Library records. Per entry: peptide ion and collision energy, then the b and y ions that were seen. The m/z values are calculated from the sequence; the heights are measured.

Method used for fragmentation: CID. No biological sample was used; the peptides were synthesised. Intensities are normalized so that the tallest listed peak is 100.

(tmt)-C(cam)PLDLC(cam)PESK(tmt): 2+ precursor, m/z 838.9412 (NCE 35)
376.276;5 [y1]
390.201;32 [b1]
463.308;20 [y2]
487.254;2 [b2]
592.350;2 [y3]
600.338;7 [b3]
644.344;5 [y9++]
689.403;54 [y4]
715.365;100 [b4]
828.449;7 [b5]
849.434;17 [y5]
962.518;83 [y6]
988.479;23 [b6]
1077.545;12 [y7]
1190.629;2 [y8]
1214.575;10 [b8]
1287.682;54 [y9]
1301.607;3 [b9]

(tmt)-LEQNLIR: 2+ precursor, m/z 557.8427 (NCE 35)
175.119;28 [y1]
288.203;6 [y2]
343.254;26 [b1]
401.287;6 [y3]
472.297;56 [b2]
515.330;53 [y4]
600.355;19 [b3]
643.389;51 [y5]
714.398;77 [b4]
772.431;44 [y6]
827.482;100 [b5]
940.567;73 [b6]

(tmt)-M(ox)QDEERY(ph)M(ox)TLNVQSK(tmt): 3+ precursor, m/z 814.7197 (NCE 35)
376.276;10 [y1]
377.206;3 [b1]
402.742;1 [y5++]
459.285;2 [y6++]
463.308;17 [y2]
505.264;2 [b2]
517.742;2 [b6++]
591.366;37 [y3]
620.291;22 [b3]
639.257;3 [b7++]
690.435;20 [y4]
704.841;2 [y9++]
712.775;6 [b8++]
749.334;18 [b4]
763.299;10 [b9++]
782.891;100 [y10++]
804.478;16 [y5]
819.841;2 [b10++]
847.413;7 [y11++]
876.862;24 [b11++]
878.376;11 [b5]
911.934;23 [y12++]
917.562;12 [y6]
926.396;32 [b12++]
969.448;5 [y13++]
990.426;13 [b13++]
1018.609;6 [y7]
1033.942;2 [b14++]
1034.477;2 [b6]

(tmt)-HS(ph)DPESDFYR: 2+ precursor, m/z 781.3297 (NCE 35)
367.229;5 [b1]
485.251;21 [y3]
534.227;3 [b2]
539.208;1 [b7++]
598.219;2 [y9++]
600.278;1 [y4]
649.254;36 [b3]
687.310;32 [y5]
694.274;3 [b9++]
746.307;2 [b4]
875.350;5 [b5]
913.405;100 [y7]
1028.432;21 [y8]
1077.409;12 [b7]
1195.430;2 [y9]
1224.477;1 [b8]
1387.541;1 [b9]

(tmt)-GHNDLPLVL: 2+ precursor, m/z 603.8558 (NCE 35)
231.170;1 [y2]
327.164;2 [b4++]
383.706;7 [b5++]
424.251;1 [b2]
432.232;21 [b6++]
441.307;15 [y4]
488.774;97 [b7++]
538.294;100 [b3]
554.391;2 [y5]
653.320;4 [b4]
766.405;39 [b5]
976.541;3 [b7]

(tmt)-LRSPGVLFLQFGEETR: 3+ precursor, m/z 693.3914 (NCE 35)
250.181;3 [b2++]
276.167;34 [y2]
293.697;3 [b3++]
343.254;2 [b1]
369.674;2 [y6++]
370.734;5 [b5++]
405.209;12 [y3]
420.269;17 [b6++]
476.811;34 [b7++]
499.355;3 [b2]
534.252;4 [y4]
550.345;63 [b8++]
563.780;2 [y9++]
586.387;2 [b3]
591.273;47 [y5]
606.887;45 [b9++]
620.322;1 [y10++]
669.856;3 [y11++]
670.916;95 [b10++]
683.440;3 [b4]
738.342;67 [y6]
740.462;7 [b5]
744.450;32 [b11++]
772.961;15 [b12++]
837.482;45 [b13++]
839.530;19 [b6]
866.400;48 [y7]
868.460;6 [y15++]
902.004;100 [b14++]
952.614;36 [b7]
979.484;31 [y8]
1099.682;18 [b8]
1126.553;16 [y9]
1212.767;10 [b9]
1239.637;4 [y10]
1340.825;3 [b10]
1492.779;3 [y13]

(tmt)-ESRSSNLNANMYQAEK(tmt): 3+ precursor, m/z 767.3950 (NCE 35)
288.681;1 [y3++]
301.677;2 [b3++]
345.193;5 [b4++]
352.711;1 [y4++]
359.213;10 [b1]
376.276;36 [y1]
388.709;1 [b5++]
434.242;3 [y5++]
445.730;5 [b6++]
446.245;3 [b2]
499.763;3 [y6++]
502.272;7 [b7++]
505.318;33 [y2]
556.784;3 [y7++]
559.294;27 [b8++]
576.355;63 [y3]
592.303;3 [y8++]
594.812;22 [b9++]
602.346;5 [b3]
649.324;3 [y9++]
651.834;92 [b10++]
689.378;8 [b4]
704.414;58 [y4]
705.866;13 [y10++]
717.354;100 [b11++]
762.888;2 [y11++]
776.410;18 [b5]
798.885;52 [b12++]
806.404;1 [y12++]
849.920;7 [y13++]
862.915;70 [b13++]
867.477;39 [y5]
890.453;8 [b6]
898.433;28 [b14++]
927.970;5 [y14++]
962.955;33 [b15++]
971.486;22 [y15++]
998.518;22 [y6]
1003.537;4 [b7]
1112.561;7 [y7]
1117.580;3 [b8]
1183.598;3 [y8]
1188.617;4 [b9]
1297.641;3 [y9]
1302.660;3 [b10]
1433.700;5 [b11]
1596.764;3 [b12]